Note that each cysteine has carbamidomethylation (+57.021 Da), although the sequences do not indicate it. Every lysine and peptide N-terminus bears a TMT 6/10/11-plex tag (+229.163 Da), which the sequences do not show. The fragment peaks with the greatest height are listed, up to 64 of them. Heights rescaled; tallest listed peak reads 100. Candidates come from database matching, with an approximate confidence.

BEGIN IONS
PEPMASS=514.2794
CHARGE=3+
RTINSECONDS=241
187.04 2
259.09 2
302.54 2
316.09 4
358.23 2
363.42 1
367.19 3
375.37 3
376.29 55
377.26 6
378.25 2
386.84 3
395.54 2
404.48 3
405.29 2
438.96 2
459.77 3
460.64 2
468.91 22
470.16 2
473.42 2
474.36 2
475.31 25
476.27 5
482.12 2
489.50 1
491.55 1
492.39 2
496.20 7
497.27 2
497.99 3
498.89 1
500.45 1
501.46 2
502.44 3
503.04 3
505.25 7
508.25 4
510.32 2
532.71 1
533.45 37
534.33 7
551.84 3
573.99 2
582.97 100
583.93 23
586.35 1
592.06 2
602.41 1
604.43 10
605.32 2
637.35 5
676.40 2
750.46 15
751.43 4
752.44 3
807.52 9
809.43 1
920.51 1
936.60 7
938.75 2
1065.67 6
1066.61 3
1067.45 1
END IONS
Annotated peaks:
376.29	y6 2+
533.45	y9 2+ or b7 2+
582.97	y10 2+ or b8 2+
Candidates, best first:
- M[Oxidation]VLAELYVSDR - outside chance, 25%
Observed mass: 1539.816 Da

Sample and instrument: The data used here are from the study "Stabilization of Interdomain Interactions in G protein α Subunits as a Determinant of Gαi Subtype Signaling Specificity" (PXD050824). Sample from Homo sapiens. Digestion was done with trypsin. Fragmentation: CID; instrument: Orbitrap Fusion. MS2 resolution: low (0.5 m/z tolerance).